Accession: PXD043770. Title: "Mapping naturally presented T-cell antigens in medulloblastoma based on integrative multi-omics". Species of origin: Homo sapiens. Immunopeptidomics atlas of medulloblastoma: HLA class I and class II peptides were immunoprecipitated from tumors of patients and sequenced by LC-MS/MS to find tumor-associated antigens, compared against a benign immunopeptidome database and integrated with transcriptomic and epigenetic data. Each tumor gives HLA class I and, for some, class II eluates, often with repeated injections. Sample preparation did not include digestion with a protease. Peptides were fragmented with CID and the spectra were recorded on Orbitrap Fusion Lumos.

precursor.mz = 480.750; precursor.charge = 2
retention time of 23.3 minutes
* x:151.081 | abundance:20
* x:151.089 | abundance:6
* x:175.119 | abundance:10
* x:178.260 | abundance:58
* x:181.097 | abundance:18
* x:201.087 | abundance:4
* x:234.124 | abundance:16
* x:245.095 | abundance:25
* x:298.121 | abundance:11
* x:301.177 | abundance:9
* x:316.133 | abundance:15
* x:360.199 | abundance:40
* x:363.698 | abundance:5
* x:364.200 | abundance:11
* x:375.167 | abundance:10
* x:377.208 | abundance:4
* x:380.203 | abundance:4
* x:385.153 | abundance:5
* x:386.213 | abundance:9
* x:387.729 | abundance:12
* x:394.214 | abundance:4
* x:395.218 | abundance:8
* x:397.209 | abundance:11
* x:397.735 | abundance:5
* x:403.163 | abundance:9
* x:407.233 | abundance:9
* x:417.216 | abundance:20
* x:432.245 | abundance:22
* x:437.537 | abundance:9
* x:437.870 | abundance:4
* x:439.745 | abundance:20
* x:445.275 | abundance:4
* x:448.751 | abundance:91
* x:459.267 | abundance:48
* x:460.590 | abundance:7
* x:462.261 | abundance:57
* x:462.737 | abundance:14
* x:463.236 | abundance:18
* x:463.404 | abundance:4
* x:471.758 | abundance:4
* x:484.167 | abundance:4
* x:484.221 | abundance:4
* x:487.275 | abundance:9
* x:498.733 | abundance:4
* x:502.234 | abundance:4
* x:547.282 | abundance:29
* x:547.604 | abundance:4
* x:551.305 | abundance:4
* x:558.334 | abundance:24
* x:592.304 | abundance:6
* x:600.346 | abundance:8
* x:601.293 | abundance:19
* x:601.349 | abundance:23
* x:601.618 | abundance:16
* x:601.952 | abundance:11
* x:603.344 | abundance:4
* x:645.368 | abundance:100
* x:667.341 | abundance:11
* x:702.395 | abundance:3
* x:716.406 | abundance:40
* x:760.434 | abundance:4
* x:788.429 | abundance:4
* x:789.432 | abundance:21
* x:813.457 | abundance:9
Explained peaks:
175.12  y1 +R
360.20  y3 +GQ
459.27  y4 +V
558.33  y5 +V
645.37  y6 +S
716.41  y7 +A
813.46  y8 +P
407.23  y8++
245.10  b2 +M(+15.99)P
316.13  b3 +A
403.16  b4 +S
502.23  b5 +V
181.10  b2-CH4SO
298.12  b3-H2O
385.15  b4-H2O
484.22  b5-H2O
375.17  a4
448.75  prec-CH4SO++
Proposed sequence: M(+15.99)PASVVGQR (0.99)
Calculated mass: 959.4859 Da | Explained intensity: 46% | Taxon: Homo sapiens | Measured neutral mass: 959.485 Da | Order not shown by the fragments: G7-Q8